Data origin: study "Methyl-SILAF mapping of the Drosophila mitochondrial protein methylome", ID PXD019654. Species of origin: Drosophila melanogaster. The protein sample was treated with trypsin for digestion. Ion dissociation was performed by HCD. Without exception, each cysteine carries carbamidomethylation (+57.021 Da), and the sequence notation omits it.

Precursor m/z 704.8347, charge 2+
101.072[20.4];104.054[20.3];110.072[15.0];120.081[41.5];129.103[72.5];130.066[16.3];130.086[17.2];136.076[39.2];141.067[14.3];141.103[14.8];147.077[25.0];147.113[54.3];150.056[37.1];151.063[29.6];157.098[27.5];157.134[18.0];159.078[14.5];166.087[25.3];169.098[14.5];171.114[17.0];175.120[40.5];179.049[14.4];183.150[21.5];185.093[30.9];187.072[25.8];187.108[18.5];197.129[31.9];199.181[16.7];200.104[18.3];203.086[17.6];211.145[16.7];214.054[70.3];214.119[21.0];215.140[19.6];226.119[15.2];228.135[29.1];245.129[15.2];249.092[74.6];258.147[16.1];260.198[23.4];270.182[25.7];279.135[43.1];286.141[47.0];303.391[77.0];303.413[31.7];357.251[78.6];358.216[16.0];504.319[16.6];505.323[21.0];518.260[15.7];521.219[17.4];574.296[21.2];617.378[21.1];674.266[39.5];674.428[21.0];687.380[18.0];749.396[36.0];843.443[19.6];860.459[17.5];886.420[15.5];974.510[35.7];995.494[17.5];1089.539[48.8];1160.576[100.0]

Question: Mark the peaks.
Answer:
166.087 y1 +F
617.378 y5
860.459 y7 +NE
974.510 y8 +N
1089.539 y9 +D
1160.576 y10 +A
249.092 b2 +TM[Oxidation]
843.443 y7-NH3
185.093 b2-CH4SO
104.054 immonium M
120.081 immonium F

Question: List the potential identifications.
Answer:
1) TM[Oxidation]ADNNERPVVF, confident